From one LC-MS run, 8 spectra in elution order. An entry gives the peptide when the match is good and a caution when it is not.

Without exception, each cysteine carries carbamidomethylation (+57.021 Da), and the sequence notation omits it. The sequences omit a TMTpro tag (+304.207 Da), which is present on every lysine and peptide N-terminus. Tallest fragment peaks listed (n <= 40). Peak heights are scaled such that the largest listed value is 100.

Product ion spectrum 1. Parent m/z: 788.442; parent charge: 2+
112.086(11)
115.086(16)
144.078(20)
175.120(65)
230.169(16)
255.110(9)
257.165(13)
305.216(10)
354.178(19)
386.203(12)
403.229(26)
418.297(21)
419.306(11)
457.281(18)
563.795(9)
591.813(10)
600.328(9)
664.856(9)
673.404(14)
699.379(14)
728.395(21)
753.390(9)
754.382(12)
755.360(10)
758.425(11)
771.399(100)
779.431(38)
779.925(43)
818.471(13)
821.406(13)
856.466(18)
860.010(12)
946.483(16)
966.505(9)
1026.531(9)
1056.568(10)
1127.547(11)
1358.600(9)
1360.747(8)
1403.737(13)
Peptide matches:
  IDREEVNQLR, 90%
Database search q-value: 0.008
Identified fragments:
- 175.120: y1
- 779.925: parent-NH3 2+
- 779.431: parent-H2O 2+
- 418.297: b1
- 818.471: b4
- 758.425: y6
- 112.086: imm. R-NH3
- 305.216: intact tag
- 1026.531: y8-NH3

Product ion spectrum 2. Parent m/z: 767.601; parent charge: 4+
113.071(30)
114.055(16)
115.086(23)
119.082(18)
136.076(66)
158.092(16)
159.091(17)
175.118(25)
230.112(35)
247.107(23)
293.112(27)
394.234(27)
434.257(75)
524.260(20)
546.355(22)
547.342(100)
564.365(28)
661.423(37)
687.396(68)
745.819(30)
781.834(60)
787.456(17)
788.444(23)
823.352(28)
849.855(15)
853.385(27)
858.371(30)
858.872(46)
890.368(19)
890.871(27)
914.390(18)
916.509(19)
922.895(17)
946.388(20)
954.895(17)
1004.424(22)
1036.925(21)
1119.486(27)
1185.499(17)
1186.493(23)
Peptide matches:
  EIRTQYEAM[+15.9949]ASSNM[+15.9949]HEAEEWYR, 90%
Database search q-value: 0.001
Identified fragments:
- 547.342: b2
- 434.257: b1
- 136.076: imm. Y
- 853.385: y6
- 394.234: b4-NH3 2+
- 1119.486: y8
- 175.118: y1
- 524.260: y3
- 159.091: imm. W
- 787.456: b4-NH3
- 158.092: y1-NH3

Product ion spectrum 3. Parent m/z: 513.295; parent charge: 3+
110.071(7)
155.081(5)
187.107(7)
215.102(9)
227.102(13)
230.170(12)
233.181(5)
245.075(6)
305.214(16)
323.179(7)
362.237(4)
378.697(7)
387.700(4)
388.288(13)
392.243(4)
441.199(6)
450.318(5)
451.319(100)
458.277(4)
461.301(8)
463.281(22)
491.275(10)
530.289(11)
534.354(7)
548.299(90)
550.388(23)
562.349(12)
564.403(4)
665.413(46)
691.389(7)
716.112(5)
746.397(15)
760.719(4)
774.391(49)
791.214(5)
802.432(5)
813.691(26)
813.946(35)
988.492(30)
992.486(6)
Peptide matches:
  GEGPEVDVK, 99%
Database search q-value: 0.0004
Identified fragments:
- 451.319: y1
- 548.299: b3
- 774.391: b5
- 665.413: y3
- 988.492: b7
- 550.388: y2
- 463.281: a2
- 305.214: intact tag
- 746.397: a5
- 227.102: internal PE
- 530.289: b3-H2O
- 491.275: b2
- 215.102: internal VD
- 187.107: internal VD-CO
- 441.199: internal PEVD
- 155.081: internal GP
- 362.237: b1

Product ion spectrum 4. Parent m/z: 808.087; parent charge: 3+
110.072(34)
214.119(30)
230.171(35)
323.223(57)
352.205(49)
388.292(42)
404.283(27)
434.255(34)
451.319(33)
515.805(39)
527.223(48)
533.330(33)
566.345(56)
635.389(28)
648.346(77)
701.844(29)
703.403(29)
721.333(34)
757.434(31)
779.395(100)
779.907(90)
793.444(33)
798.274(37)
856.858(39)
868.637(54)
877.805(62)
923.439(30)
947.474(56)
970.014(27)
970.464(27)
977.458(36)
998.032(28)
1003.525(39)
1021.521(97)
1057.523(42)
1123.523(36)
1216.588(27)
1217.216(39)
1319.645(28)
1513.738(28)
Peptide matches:
  EVDMIEVNLQDEHDK, 99%
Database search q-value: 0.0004
Identified fragments:
- 779.395: b4
- 1021.521: b6
- 648.346: b3
- 566.345: y2
- 947.474: y5
- 352.205: y3 2+
- 1057.523: y6-H2O
- 977.458: b14-H2O 2+
- 434.255: b1
- 110.072: imm. H
- 451.319: y1
- 533.330: b2
- 214.119: internal VN
- 703.403: y3
- 1513.738: y10-NH3

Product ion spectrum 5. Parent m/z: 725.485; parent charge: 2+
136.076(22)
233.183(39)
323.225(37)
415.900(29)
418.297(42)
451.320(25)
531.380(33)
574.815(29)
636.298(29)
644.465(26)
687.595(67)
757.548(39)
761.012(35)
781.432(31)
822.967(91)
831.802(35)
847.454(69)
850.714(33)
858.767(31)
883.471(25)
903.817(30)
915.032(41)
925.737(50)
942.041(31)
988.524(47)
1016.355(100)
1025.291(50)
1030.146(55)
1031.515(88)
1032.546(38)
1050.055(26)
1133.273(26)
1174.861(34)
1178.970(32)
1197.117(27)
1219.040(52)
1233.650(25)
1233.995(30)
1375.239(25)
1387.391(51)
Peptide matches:
  LILLQNK, 40%
  ILILQNK, 40%
  LLLIQNK, 10%
Leucine and isoleucine cannot be told apart here.
Identified fragments, taking the likeliest candidate:
- 418.297: b1
- 757.548: b4
- 531.380: b2
- 644.465: b3
- 451.320: y1

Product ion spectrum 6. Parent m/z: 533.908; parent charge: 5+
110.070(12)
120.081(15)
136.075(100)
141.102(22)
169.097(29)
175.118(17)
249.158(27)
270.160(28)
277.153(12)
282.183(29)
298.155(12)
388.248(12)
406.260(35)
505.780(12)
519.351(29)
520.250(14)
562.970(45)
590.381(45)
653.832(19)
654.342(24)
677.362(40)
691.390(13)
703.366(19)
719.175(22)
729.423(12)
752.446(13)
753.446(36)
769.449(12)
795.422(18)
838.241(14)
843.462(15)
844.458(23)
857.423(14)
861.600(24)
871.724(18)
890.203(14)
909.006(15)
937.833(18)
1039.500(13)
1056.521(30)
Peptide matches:
  TLAYLLPAIVHINHQPYLER, 99%
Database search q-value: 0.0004
Identified fragments:
- 136.075: imm. Y
- 590.381: b3
- 562.970: y14 3+
- 677.362: y5
- 753.446: b4
- 406.260: b1
- 1056.521: y8
- 519.351: b2
- 169.097: internal PA
- 249.158: internal YL-CO
- 141.102: internal PA-CO
- 653.832: y10 2+
- 703.366: y11 2+
- 795.422: y13 2+
- 175.118: y1
- 520.250: y8-NH3 2+
- 1039.500: y8-NH3
- 277.153: internal YL
- 110.070: imm. H

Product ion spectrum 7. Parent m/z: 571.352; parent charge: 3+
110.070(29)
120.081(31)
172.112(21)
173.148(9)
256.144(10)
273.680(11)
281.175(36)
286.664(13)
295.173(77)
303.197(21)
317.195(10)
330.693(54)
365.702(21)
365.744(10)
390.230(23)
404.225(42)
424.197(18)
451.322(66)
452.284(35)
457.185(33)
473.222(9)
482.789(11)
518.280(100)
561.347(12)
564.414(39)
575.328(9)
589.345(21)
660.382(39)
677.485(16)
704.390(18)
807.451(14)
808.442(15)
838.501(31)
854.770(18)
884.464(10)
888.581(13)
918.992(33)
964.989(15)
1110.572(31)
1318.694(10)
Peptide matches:
  FHAFLDLLK, 99%
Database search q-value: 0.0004
Identified fragments:
- 518.280: b6 2+
- 295.173: b2 2+
- 451.322: y1
- 330.693: b3 2+
- 404.225: b4 2+
- 660.382: b3
- 564.414: y2
- 452.284: b1
- 120.081: imm. F
- 110.070: imm. H
- 589.345: b2
- 677.485: y3
- 807.451: b4
- 888.581: y5-NH3
- 561.347: a2

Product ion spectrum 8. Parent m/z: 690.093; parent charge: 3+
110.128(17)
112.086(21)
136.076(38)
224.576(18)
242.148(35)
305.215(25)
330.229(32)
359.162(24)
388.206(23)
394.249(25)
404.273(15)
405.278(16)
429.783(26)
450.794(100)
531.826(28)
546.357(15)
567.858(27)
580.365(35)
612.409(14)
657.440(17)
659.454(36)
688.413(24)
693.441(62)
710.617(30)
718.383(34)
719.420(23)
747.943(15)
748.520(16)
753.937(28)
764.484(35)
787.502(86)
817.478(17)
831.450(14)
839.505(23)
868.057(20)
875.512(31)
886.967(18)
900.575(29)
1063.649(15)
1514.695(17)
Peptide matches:
  QLLQLYLQALEK, 99%
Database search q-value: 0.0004
Identified fragments:
- 787.502: b4
- 693.441: y3
- 136.076: imm. Y
- 659.454: b3
- 580.365: y2
- 764.484: y4
- 875.512: y5-NH3
- 900.575: b5
- 305.215: intact tag
- 405.278: a1
- 546.357: b2
- 1063.649: b6

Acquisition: Sample species: Homo sapiens. Recorded for this sample: run type: fraction series; material: spinal cord tissue; extract: high-pH reversed-phase peptide fraction; fraction: 49. Digest: trypsin. Run on Orbitrap Astral, fragmented with HCD.